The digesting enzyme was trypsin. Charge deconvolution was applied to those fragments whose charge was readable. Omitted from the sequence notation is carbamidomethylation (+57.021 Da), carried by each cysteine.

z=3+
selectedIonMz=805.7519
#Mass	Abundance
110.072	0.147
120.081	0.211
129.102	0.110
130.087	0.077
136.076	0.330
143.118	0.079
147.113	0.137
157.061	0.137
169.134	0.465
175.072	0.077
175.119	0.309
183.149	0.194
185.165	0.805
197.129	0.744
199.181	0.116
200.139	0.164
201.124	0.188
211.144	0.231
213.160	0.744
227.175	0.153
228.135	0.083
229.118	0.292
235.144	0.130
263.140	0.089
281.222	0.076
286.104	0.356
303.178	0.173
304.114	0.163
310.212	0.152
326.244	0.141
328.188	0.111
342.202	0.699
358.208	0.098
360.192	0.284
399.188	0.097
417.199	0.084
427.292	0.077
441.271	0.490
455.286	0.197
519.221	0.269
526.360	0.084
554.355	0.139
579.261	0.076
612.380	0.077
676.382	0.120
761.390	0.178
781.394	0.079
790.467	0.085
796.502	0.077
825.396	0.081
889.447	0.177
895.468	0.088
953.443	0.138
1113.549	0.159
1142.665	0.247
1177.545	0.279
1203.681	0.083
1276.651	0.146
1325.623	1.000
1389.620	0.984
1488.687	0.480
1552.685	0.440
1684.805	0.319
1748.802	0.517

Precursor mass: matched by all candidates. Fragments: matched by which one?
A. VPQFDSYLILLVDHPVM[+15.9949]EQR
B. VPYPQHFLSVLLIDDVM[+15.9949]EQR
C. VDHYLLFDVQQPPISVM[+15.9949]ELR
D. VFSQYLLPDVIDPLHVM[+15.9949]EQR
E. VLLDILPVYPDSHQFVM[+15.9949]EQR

Answer: E (VLLDILPVYPDSHQFVM[+15.9949]EQR). b and y ions with a match: 4 for A, 5 for B, 1 for C, 3 for D and 13 for E.

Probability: 99%
Labelled peaks: 175.119: y1 +R, 303.178: y2 +Q, 579.261: y4 +M[+15.9949]E, 825.396: y6 +FV, 953.443: y7 +Q, 1177.545: y9 +SH, 1389.620: y11 +PD, 1552.685: y12 +Y, 1748.802: y14 +PV, 213.160: b2 +VL, 326.244: b3 +L, 441.271: b4 +D, 554.355: b5 +I, 761.390: y6-CH4SO, 1113.549: y9-CH4SO, 1325.623: y11-CH4SO, 1488.687: y12-CH4SO, 1684.805: y14-CH4SO, 185.165: a2, 526.360: a5, 310.212: int(LPV), 342.202: int(LLD), 360.192: int(PVY), 455.286: int(LLDI), 110.072: imm. H, 120.081: imm. F, 136.076: imm. Y